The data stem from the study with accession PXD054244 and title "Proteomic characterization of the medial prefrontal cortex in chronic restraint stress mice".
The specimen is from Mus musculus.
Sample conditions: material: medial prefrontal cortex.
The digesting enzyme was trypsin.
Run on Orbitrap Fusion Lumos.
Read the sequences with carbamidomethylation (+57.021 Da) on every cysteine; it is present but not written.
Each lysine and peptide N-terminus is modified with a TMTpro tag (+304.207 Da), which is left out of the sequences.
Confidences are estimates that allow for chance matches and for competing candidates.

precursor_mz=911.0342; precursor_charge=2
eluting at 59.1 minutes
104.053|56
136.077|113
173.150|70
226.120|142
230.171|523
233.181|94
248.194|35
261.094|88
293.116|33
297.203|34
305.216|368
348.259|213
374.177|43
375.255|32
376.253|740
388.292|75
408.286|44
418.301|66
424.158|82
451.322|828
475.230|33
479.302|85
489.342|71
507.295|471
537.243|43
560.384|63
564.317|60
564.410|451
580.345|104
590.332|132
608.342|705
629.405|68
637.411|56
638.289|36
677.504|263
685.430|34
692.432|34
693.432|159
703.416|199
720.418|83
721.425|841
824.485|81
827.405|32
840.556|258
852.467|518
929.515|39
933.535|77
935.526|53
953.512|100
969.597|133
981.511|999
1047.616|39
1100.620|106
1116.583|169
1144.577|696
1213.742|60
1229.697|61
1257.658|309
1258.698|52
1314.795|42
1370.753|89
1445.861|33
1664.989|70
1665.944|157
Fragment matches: 451.322 y1+ +K, 564.410 y2+ +I, 840.556 y4+ +YL, 969.597 y5+ +E, 376.253 b1+ +A, 507.295 b2+ +M, 608.342 b3+ +T, 721.425 b4+ +L, 852.467 b5+ +M, 981.511 b6+ +E, 1144.577 b7+ +Y, 1257.658 b8+ +L, 1370.753 b9+ +I, 590.332 b3-H2O+, 703.416 b4-H2O+, 348.259 a1+, 479.302 a2+, 580.345 a3+, 693.432 a4+, 953.512 a6+, 1116.583 a7+, 261.094 internal ME, 293.116 internal EY, 374.177 internal LME, 424.158 internal MEY, 537.243 internal LMEY, 104.053 immonium M, 136.077 immonium Y, 305.216 cleaved tag
Proposed peptides:
* AMTLMEYLIK - 0.99
Modified residues: only the fixed ones
Molecular formula: C71[13C]14H143N13[15N]4O21S2
Theoretical neutral mass: 1820.0437 Da
Precursor mass error: +5.6 ppm
Cleavages seen: 9 of 9
Neutral mass: 1820.054 Da